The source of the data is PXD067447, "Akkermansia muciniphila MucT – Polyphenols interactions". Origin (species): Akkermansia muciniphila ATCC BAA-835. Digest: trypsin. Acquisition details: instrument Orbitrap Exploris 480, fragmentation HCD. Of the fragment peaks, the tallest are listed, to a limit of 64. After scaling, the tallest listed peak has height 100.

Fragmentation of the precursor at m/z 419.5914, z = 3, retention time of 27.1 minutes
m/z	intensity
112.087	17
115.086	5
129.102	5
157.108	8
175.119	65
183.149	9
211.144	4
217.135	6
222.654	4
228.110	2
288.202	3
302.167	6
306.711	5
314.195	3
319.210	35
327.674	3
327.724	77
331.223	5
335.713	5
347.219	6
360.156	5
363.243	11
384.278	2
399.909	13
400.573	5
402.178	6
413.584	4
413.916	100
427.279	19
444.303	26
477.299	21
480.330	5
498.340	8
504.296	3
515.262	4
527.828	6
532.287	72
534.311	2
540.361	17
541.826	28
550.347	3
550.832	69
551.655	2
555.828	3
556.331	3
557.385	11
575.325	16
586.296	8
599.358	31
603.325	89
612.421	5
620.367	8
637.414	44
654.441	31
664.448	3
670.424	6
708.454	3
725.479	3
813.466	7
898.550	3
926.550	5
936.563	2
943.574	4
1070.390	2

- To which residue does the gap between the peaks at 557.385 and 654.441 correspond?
  Here the gap is 97.056, a match for proline (P) with its residue mass of 97.053.

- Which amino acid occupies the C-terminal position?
  That is arginine (R).

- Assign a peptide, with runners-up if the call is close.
  RFDLAPILRR (almost certain)

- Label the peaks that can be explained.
  prec-NH3³⁺ = 413.916 | b5 = 603.325 | y5²⁺ = 327.724 | b4 = 532.287 | y9²⁺ = 550.832 | y1 = 175.119 | y5-NH3 = 637.414 | y5-NH3²⁺ = 319.210 | y5 = 654.441 | b9²⁺ = 541.826 | y3 = 444.303 | y8²⁺ = 477.299 | y3-NH3 = 427.279 | Imm-R-NH3 = 112.087 | y4-NH3 = 540.361 | y4 = 557.385 | y6²⁺ = 363.243 | PI-CO internal = 183.149 | b5-NH3 = 586.296 | y1-H2O = 157.108 | b7 = 813.466 | b5²⁺ = 302.167 | b3-NH3 = 402.178 | b8 = 926.550 | PILR internal = 480.330 | y2 = 331.223 | PI internal = 211.144 | b4-NH3 = 515.262 | y3²⁺ = 222.654 | prec-H2O³⁺ = 413.584 | y6-NH3 = 708.454 | y2-NH3 = 314.195 | a8 = 898.550 | a4 = 504.296 | y6 = 725.479 | y8-NH3 = 936.563

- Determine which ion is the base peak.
  The identity of the m/z 413.916 peak is prec-NH3³⁺: the whole peptide after loss of ammonia.

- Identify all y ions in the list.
  y1, y2, y3, y4, y5, y6, y8 and y9.